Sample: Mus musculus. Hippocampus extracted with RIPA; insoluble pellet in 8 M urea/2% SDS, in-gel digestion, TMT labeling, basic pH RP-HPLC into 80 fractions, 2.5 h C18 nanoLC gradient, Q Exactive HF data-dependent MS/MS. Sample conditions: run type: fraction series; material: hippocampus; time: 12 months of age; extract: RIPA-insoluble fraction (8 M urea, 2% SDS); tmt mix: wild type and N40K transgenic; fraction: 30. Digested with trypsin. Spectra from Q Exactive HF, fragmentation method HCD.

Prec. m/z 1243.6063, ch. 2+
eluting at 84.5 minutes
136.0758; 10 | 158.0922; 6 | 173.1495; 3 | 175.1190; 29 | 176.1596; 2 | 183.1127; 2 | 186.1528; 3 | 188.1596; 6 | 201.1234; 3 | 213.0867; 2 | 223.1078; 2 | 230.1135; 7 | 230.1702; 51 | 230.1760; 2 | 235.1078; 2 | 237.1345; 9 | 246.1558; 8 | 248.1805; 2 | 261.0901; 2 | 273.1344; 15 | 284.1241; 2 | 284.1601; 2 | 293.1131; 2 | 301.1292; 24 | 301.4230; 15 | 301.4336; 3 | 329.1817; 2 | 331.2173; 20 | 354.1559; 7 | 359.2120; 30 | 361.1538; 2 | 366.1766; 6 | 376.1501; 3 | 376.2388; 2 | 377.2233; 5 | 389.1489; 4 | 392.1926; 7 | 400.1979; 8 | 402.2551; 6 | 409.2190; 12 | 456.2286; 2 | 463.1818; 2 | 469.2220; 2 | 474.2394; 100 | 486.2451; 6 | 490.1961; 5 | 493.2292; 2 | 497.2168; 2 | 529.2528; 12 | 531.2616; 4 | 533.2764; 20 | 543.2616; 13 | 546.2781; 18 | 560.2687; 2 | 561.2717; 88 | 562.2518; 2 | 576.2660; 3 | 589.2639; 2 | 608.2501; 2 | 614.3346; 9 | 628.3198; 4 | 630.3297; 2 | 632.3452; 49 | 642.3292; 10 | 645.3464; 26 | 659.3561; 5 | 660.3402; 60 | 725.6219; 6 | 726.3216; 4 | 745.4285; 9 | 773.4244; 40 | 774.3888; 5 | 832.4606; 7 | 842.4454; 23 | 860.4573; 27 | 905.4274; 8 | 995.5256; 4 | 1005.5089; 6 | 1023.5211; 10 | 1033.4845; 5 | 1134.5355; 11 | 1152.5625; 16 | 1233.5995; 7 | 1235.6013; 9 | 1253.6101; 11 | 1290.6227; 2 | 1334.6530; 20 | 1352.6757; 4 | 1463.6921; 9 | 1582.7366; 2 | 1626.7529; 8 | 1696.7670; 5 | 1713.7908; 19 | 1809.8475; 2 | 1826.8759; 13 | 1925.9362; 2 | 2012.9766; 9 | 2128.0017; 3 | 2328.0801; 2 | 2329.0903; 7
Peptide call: [+229.1629]-EDSVLSYETVTQMEVHYAR
Certainty: 99%
Lower-ranked matches: -
Modified residues: a TMT 6/10/11-plex tag on the N-terminus
Formula: C105[13C]4H169N26[15N]O37S
Share of listed intensity explained: 88%
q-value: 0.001
Organism: Mus musculus
Residues the ladder does not order: none
Ions assigned:
- b2, 474.2394
- b3, 561.2717
- b4, 660.3402
- cleaved tag, 230.1702
- a4, 632.3452
- b5, 773.4244
- b1, 359.2120
- y1, 175.1190
- b6, 860.4573
- y5, 645.3464
- internal HY, 301.1292
- b6-H2O, 842.4454
- a3, 533.2764
- y11, 1334.6530
- a1, 331.2173
- y14, 1713.7908
- y4, 546.2781
- b8, 1152.5625
- internal HY-CO, 273.1344
- y15, 1826.8759
- b3-H2O, 543.2616
- y3, 409.2190
- y4-NH3, 529.2528
- y9, 1134.5355
- b9, 1253.6101
- imm Y, 136.0758
- b7, 1023.5211
- b4-H2O, 642.3292
- a5, 745.4285
- y17, 2012.9766
- internal VH, 237.1345
- y12, 1463.6921
- b9-H2O, 1235.6013
- y2, 246.1558
- internal VHY, 400.1979
- y13, 1626.7529
- y7, 905.4274
- y3-NH3, 392.1926
- internal TQ, 230.1135
- y10, 1233.5995
- a6, 832.4606
- b7-H2O, 1005.5089
- y1-NH3, 158.0922
- internal EVH, 366.1766
- y14-NH3, 1696.7670
- internal TQME, 490.1961
- y6, 774.3888
- y8, 1033.4845
- b10, 1352.6757
- a7, 995.5256
- internal QME, 389.1489
- y5-NH3, 628.3198
- y18, 2128.0017
- internal LS, 201.1234
- y15-NH3, 1809.8475
- internal MEVH, 497.2168
- internal VTQ, 329.1817
- internal ME, 261.0901
- internal TQM, 361.1538
- y16, 1925.9362
- internal YE, 293.1131
- internal LSYE, 493.2292
- internal YA, 235.1078
- b2-H2O, 456.2286
- internal LS-H2O, 183.1127